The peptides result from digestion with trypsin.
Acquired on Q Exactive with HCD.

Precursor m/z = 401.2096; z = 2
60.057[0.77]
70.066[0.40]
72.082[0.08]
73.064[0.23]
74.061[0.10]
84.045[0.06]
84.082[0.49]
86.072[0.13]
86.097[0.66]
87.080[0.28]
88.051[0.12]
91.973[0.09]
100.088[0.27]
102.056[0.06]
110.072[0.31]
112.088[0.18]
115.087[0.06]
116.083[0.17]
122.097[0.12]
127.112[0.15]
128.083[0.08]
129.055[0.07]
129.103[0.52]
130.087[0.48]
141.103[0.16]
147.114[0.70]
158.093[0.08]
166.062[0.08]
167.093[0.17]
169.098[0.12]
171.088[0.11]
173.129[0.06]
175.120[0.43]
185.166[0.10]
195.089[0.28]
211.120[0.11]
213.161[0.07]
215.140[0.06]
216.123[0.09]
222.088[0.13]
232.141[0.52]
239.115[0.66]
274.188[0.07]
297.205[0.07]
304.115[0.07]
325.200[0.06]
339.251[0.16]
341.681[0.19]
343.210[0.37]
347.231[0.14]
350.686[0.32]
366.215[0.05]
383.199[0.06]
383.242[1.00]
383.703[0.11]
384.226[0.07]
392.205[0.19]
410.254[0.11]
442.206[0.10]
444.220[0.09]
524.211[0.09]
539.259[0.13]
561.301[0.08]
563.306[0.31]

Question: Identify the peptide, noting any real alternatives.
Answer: THTDSIK (confidence 98%)

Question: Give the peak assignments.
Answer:
147.114: y1
347.231: y3
563.306: y5
350.686: y6²⁺
239.115: b2
129.103: y1-H2O
130.087: y1-NH3
341.681: y6-H2O²⁺
524.211: b5-H2O
74.061: a1
211.120: a2
392.205: parent-H2O²⁺
304.115: internal-TDS
84.082: immonium K-NH3
86.097: immonium L/I
110.072: immonium H

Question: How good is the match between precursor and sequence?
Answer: That is an error of +2.3 ppm, since the calculated m/z is 401.2087.